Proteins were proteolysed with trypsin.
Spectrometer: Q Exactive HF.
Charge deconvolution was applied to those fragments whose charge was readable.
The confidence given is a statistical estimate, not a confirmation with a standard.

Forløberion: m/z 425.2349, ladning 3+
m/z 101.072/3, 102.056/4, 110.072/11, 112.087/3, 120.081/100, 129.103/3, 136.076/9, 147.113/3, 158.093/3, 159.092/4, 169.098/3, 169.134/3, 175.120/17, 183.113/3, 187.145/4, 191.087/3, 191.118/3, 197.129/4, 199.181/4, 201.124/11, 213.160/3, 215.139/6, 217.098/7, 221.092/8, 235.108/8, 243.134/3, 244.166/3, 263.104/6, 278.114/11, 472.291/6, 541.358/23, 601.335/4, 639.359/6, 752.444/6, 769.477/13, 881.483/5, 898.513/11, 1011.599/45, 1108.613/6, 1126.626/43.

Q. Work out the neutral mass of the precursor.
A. The m/z less the proton mass (1.00728), all multiplied by 3, is 1272.683 Da.

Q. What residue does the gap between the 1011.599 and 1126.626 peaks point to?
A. The two peaks differ by 115.027; this matches aspartate (D), residue mass 115.027.

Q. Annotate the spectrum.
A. [(175.120, "y1"), (541.358, "y4"), (769.477, "y6"), (898.513, "y7"), (1011.599, "y8"), (1126.626, "y9"), (263.104, "b2"), (158.093, "y1-NH3"), (639.359, "y5-NH3"), (752.444, "y6-NH3"), (881.483, "y7-NH3"), (1108.613, "y9-H2O"), (235.108, "a2"), (215.139, "int. LE-CO"), (243.134, "int. LE"), (102.056, "imm. E"), (112.087, "imm. R-NH3"), (120.081, "imm. F")]

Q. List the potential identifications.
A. FDLELDRPLR (99%)

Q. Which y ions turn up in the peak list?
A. y1, y4, y6, y7, y8 and y9.

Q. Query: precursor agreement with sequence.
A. Since the calculated m/z is 425.2348, the error works out to +0.2 ppm.